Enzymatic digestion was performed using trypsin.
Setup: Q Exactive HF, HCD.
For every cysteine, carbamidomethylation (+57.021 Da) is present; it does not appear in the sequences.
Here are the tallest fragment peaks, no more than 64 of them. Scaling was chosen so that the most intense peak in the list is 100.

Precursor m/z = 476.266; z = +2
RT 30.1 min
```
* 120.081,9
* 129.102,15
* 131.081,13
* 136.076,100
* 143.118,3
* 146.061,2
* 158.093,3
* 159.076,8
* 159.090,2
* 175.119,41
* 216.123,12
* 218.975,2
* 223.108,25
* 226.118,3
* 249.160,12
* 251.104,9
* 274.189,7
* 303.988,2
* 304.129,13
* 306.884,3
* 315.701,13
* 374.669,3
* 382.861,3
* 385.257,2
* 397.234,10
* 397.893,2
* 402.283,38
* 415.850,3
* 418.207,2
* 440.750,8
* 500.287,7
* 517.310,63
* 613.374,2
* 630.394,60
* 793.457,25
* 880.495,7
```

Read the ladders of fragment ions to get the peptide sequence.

At charge 2+, a precursor m/z of 476.266 gives a neutral mass of 950.517 Da.

y series, C-terminal residue first, counted from water plus a proton (19.018):
y1 175.119: +156.101 = R
y2 274.189: +99.070 = V
y3 402.283: +128.094 = K
y4 517.310: +115.027 = D
y5 630.394: +113.084 = L/I
y6 793.457: +163.063 = Y
y7 880.495: +87.038 = S
Intact peptide (MH+) less the final y ion: 71.03 = A

Sequence matched: ASYLDKVR (theoretical mass 950.519 Da). The masses do not tell L from I, so that choice is not read from the ladders.

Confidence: 0.99
Fragment annotation: y1+ 175.119 | y2+ 274.189 | y3+ 402.283 | y4+ 517.310 | y5+ 630.394 | y5++ 315.701 | y6+ 793.457 | y6++ 397.234 | y7+ 880.495 | y7++ 440.750 | b2+ 159.076 | y1-NH3+ 158.093 | y3-NH3+ 385.257 | y4-NH3+ 500.287 | y5-NH3+ 613.374 | b3-H2O+ 304.129 | a2+ 131.081 | int. SY-CO 223.108 | int. SY 251.104 | immonium Y 136.076